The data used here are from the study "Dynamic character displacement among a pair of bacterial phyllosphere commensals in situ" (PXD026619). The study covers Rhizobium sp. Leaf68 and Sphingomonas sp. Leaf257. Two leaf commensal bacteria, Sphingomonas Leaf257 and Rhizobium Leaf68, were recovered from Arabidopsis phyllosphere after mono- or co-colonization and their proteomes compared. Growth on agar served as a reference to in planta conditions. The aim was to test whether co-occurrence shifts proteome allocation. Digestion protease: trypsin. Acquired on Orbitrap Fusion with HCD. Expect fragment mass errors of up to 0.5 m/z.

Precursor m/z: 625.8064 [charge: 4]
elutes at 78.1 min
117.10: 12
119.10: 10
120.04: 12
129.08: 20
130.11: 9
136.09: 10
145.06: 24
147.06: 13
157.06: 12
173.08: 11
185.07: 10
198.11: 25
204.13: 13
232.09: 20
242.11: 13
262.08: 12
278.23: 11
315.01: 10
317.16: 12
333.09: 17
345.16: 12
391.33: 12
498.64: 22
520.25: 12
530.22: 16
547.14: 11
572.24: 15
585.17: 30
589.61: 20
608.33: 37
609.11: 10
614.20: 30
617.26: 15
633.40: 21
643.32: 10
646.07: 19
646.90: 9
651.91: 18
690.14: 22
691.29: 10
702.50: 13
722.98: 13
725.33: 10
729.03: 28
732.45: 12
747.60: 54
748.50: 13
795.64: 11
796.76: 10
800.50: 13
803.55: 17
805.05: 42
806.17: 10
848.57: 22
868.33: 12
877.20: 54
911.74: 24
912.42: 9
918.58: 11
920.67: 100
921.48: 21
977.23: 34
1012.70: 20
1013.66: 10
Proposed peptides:
- GSATC(cam)ALSGSN(deam)DKFGKDAVLELMK [0.85]
Modified residues: carbamidomethylation on C5 and deamidation on N11
Share of listed intensity explained: 56%
Bond coverage: 18 of 23
Protein match: Elongation factor Tu (tuf, A0A147J9N6)
Position in protein: 174-197
Measured neutral mass: 2499.196 Da
What each peak is:
mz,ion
920.67,y17²⁺
877.20,y16²⁺
747.60,y13²⁺
805.05,y14²⁺
977.23,y18²⁺
585.17,y16³⁺
614.20,y17³⁺
198.11,b3-H2O
145.06,b2
690.14,y12²⁺
848.57,y15²⁺
633.40,y5
129.08,y1-H2O
1012.70,y19²⁺
651.91,y18³⁺
803.55,y7
530.22,b6-H2O
147.06,y1
120.04,immonium F
317.16,b4
391.33,y3
732.45,y6
117.10,a2
520.25,y4
918.58,y8
278.23,y2
643.32,b7-H2O